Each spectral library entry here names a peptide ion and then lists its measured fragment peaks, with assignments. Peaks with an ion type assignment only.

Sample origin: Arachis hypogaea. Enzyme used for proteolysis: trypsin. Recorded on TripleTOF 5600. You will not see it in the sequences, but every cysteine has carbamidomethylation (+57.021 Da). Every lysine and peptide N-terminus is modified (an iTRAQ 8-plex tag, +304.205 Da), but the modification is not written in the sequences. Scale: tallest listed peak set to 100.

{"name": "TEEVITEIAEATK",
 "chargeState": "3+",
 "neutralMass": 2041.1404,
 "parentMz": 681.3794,
 "msms": [[102.056, 15, "Imm-E"], [305.213, 39, "tag ion"], [451.315, 71, "y1"], [552.362, 54, "y2"], [623.402, 25, "y3"], [664.343, 45, "b3"], [734.446, 13, "y4-H2O"], [745.438, 14, "y11-H2O++"], [752.457, 25, "y4"], [763.414, 100, "b4"], [876.506, 38, "b5"], [959.532, 30, "b6-H2O"], [1088.577, 17, "b7-H2O"], [1106.589, 20, "b7"]]}
Certainty: good, 90%

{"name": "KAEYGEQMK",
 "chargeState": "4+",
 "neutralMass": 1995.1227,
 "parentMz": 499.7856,
 "msms": [[136.077, 54, "Imm-Y"], [305.211, 50, "tag ion"], [451.311, 100, "y1"], [579.343, 42, "b5++"], [643.845, 14, "b6++"], [692.400, 13, "y3-H2O"], [693.398, 16, "y3-NH3"], [737.506, 52, "b1"], [808.549, 23, "b2"], [937.579, 58, "b3"], [1286.744, 24, "b6"], [1414.753, 21, "b7"]]}
Certainty: firm, 99%